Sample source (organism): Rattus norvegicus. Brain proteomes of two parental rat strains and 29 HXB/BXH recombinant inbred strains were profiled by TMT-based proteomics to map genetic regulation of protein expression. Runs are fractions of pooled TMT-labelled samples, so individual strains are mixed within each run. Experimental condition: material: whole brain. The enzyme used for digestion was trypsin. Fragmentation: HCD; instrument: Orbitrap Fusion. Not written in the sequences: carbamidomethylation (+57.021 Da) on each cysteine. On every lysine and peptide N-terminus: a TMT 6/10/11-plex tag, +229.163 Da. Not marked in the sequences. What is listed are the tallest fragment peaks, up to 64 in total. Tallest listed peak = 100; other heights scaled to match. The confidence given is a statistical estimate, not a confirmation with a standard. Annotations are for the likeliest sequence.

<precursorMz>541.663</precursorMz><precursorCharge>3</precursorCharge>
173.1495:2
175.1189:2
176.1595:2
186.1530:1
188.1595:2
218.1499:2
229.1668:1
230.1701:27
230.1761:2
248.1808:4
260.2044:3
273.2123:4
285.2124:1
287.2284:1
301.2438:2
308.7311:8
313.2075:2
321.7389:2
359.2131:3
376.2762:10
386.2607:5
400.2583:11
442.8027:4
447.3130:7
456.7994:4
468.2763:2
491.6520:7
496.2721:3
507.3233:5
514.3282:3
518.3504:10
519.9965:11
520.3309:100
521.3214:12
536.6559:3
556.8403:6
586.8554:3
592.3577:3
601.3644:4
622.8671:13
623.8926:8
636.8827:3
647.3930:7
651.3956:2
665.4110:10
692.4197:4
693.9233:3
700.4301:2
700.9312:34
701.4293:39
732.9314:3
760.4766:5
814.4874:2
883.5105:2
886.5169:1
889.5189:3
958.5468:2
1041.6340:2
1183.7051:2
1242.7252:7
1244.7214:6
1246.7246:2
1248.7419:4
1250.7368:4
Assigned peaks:
  520.3309 p-CH4SO+++
  230.1701 intact tag
  518.3504 y3+
  376.2762 y1+
  623.8926 y7++
  647.3930 y4+
  447.3130 y2+
  760.4766 y5+
  889.5189 y6+
  1041.6340 b5-CH4SO+
  1183.7051 b7-CH4SO+
Putative peptide: M(ox)KELEAAK, probability 90%
Formula: C63[13C]12H130N13[15N]3O20S | Monoisotopic mass: 1621.9682 Da | Bond coverage: 7 of 7 | Organism: Rattus norvegicus | Observed mass: 1621.967 Da